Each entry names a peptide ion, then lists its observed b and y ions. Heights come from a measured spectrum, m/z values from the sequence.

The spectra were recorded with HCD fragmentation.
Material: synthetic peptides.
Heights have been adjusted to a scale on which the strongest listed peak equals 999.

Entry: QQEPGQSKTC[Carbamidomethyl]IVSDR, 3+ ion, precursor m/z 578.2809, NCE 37
175.119 750 y1
257.124 77 b2
377.178 377 y3
476.246 658 y4
533.271 226 y9++
589.330 368 y5
625.812 337 y11++
674.338 808 y12++
749.361 663 y6
850.409 999 y7
978.504 229 y8
1065.536 277 y9

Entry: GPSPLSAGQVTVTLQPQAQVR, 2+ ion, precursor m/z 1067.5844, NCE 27
155.081 36 b2
175.119 126 y1
242.114 44 b3
274.187 66 y2
402.246 46 y3
452.250 136 b5
473.283 50 y4
539.282 106 b6
610.320 193 b7
667.341 75 b8
698.394 999 y6
795.400 117 b9
826.453 333 y7
841.963 32 y16++
894.468 232 b10
939.537 202 y8
947.031 511 y18++
995.516 82 b11
1040.585 555 y9
1094.584 176 b12
1139.653 175 y10
1195.632 84 b13
1240.701 639 y11
1308.716 77 b14
1339.769 250 y12
1436.774 192 b15
1467.828 110 y13
1524.849 348 y14
1595.886 163 y15
1682.918 170 y16

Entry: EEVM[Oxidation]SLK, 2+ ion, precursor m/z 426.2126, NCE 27
147.113 420 y1
247.636 10 y4++
259.092 93 b2
260.197 141 y2
297.170 432 y5++
347.229 855 y3
494.264 999 y4
593.333 777 y5
722.375 65 y6

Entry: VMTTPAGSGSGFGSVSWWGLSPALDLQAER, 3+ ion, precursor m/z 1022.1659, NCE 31
175.119 135 y1
231.116 107 b2
375.199 65 y3
503.257 76 y4
506.775 116 y9++
550.291 60 y10++
616.341 240 y5
731.368 142 y6
745.355 36 b8
844.452 155 y7
889.408 39 b10
915.489 92 y8
1012.542 999 y9
1093.498 51 b12
1099.574 473 y10
1212.658 84 y11
1269.680 451 y12
1423.652 44 b16
1455.759 164 y13

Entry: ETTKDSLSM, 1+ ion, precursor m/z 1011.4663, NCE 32
575.267 999 b5
662.299 942 b6
680.328 502 y6
775.383 576 b7

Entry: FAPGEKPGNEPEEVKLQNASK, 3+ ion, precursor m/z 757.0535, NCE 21
147.113 51 y1
219.113 431 b2
234.145 104 y2
419.225 48 y4
444.269 98 y8++
502.230 72 b5
508.790 97 y9++
514.246 37 b10++
547.283 66 y5
621.838 568 y11++
630.325 83 b6
660.367 179 y6
686.359 145 y12++
691.815 104 b13++
788.462 101 y7
805.396 55 b15++
820.418 609 y15++
884.465 165 y16++
977.497 160 y18++
1018.508 58 b19++
1026.024 999 y19++
1027.484 270 b10
1062.024 101 b20++
1382.622 43 b13

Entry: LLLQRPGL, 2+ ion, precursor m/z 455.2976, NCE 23
132.102 4 y1
227.175 385 b2
285.672 2 y5++
286.176 47 y3
312.713 2 b5++
340.259 25 b3
342.214 136 y6++
361.240 2 b6++
389.750 4 b7++
398.756 50 y7++
442.277 84 y4
468.318 4 b4
570.336 325 y5
624.419 44 b5
683.420 999 y6
778.493 3 b7
796.504 140 y7